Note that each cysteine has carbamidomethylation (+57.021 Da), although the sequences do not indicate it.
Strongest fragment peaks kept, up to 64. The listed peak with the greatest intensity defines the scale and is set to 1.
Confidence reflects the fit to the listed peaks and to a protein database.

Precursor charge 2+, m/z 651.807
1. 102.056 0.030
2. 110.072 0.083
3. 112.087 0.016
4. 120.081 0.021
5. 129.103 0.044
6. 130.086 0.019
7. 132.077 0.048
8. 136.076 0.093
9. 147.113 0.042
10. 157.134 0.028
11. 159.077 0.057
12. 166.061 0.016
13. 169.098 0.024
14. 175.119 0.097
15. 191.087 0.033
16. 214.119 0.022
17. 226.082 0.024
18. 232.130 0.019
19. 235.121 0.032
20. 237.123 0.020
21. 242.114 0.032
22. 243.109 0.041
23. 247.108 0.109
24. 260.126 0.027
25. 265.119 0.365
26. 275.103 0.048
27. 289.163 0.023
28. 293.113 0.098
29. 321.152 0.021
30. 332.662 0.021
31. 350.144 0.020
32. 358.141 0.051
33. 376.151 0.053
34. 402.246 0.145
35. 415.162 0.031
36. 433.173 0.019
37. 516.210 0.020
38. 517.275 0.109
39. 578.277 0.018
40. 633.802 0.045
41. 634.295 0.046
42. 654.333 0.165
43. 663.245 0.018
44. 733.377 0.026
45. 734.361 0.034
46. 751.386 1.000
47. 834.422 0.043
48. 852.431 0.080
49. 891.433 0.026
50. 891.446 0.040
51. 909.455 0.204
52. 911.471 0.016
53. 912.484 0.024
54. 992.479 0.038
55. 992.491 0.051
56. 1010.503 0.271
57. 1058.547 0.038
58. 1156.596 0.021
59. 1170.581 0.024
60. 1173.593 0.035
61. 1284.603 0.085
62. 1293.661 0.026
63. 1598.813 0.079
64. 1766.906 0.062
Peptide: EYTGTPHDLNR
Reliability: near certain
PTMs: none
Formula: C55H83N17O20
Monoisotopic mass: 1301.6000 Da
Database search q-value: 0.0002
Organism: Streptomyces rimosus
Observed mass: 1301.599 Da
Order not shown by the fragments: E1-Y2
Fragment assignments:
ion	m/z
a1+	102.056
Imm-H	110.072
Imm-R-NH3	112.087
Imm-Y	136.076
internal TG	159.077
y1+	175.119
internal PH	235.121
internal TGT-H2O	242.114
internal TGT	260.126
a2+	265.119
b2-H2O+	275.103
y2+	289.163
b2+	293.113
internal PHD	350.144
b3-H2O+	376.151
y3+	402.246
b4-H2O+	433.173
y4+	517.275
y10-H2O++	578.277
y5+	654.333
y6-H2O+	733.377
y6-NH3+	734.361
y6+	751.386
y7-H2O+	834.422
y7+	852.431
y8-H2O+	891.446
y8+	909.455
y9-H2O+	992.491
y9+	1010.503

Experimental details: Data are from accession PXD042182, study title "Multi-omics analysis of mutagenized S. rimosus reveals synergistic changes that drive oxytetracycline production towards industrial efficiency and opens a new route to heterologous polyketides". Biological source: Streptomyces rimosus subsp. rimosus. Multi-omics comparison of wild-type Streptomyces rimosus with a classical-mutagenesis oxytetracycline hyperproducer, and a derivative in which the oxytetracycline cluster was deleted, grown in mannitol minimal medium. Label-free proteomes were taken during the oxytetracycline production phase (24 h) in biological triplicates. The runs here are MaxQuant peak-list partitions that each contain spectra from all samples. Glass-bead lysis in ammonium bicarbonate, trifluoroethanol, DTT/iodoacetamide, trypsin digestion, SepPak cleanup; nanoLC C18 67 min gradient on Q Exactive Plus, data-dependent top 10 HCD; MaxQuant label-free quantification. Experimental condition: material: cells. The proteins had been digested by trypsin. The peak lists were processed by MaxQuant, which moves fragments of known charge to their 1+ m/z.